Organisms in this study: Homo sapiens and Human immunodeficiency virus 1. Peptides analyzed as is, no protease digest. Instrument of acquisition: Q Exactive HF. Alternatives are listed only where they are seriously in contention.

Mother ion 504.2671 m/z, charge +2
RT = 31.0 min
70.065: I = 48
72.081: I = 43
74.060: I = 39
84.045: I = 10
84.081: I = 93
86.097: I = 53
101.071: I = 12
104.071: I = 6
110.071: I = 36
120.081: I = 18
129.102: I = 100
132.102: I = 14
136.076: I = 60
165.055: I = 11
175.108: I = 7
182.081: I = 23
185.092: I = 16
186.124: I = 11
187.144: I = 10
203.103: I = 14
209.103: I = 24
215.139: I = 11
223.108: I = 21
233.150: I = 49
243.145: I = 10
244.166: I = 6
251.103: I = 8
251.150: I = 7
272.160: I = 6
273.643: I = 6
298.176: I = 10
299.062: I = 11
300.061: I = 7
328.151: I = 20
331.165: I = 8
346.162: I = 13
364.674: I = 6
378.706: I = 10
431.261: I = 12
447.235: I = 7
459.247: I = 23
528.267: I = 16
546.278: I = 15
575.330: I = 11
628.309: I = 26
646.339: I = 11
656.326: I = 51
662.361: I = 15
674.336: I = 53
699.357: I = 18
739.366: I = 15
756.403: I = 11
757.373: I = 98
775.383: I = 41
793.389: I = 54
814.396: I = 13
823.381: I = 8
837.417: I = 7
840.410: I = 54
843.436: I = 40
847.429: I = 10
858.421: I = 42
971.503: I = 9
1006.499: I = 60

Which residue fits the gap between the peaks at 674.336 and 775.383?
Gap of 101.047 observed, consistent with residue mass 101.048 for threonine (T).

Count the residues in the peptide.
9 residues long.

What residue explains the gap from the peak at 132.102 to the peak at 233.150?
The spacing comes out at 101.048. That corresponds to threonine (T), residue mass 101.048.

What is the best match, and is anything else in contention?
  HAHLSQTTL (0.99)

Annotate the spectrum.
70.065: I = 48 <n/a>
72.081: I = 43 <n/a>
74.060: I = 39 <Imm-T>
84.045: I = 10 <Imm-Q-17>
84.081: I = 93 <n/a>
86.097: I = 53 <Imm-L/I>
101.071: I = 12 <Imm-Q>
104.071: I = 6 <n/a>
110.071: I = 36 <Imm-H>
120.081: I = 18 <n/a>
129.102: I = 100 <n/a>
132.102: I = 14 <y(1)>
136.076: I = 60 <n/a>
165.055: I = 11 <n/a>
175.108: I = 7 <n/a>
182.081: I = 23 <n/a>
185.092: I = 16 <n/a>
186.124: I = 11 <n/a>
187.144: I = 10 <n/a>
203.103: I = 14 <n/a>
209.103: I = 24 <b(2)>
215.139: I = 11 <y(2)-18>
223.108: I = 21 <n/a>
233.150: I = 49 <y(2)>
243.145: I = 10 <n/a>
244.166: I = 6 <n/a>
251.103: I = 8 <n/a>
251.150: I = 7 <n/a>
272.160: I = 6 <n/a>
273.643: I = 6 <b(5)^2+>
298.176: I = 10 <n/a>
299.062: I = 11 <n/a>
300.061: I = 7 <n/a>
328.151: I = 20 <b(3)-18>
331.165: I = 8 <n/a>
346.162: I = 13 <b(3)>
364.674: I = 6 <n/a>
378.706: I = 10 <n/a>
431.261: I = 12 <n/a>
447.235: I = 7 <n/a>
459.247: I = 23 <b(4)>
528.267: I = 16 <b(5)-18>
546.278: I = 15 <b(5)>
575.330: I = 11 <n/a>
628.309: I = 26 <n/a>
646.339: I = 11 <a(6)>
656.326: I = 51 <b(6)-18>
662.361: I = 15 <n/a>
674.336: I = 53 <b(6)>
699.357: I = 18 <n/a>
739.366: I = 15 <n/a>
756.403: I = 11 <n/a>
757.373: I = 98 <b(7)-18>
775.383: I = 41 <b(7)>
793.389: I = 54 <n/a>
814.396: I = 13 <n/a>
823.381: I = 8 <n/a>
837.417: I = 7 <n/a>
840.410: I = 54 <n/a>
843.436: I = 40 <n/a>
847.429: I = 10 <n/a>
858.421: I = 42 <b(8)-18>
971.503: I = 9 <n/a>
1006.499: I = 60 <n/a>

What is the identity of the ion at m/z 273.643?
m/z 273.643 represents b(5)^2+, namely the first 5 residues (HAHLS), charge 2+.

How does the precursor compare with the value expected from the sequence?
Error +0.1 ppm vs. calculated m/z 504.2671.

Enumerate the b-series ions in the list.
b2, b3, b4, b5, b6 and b7.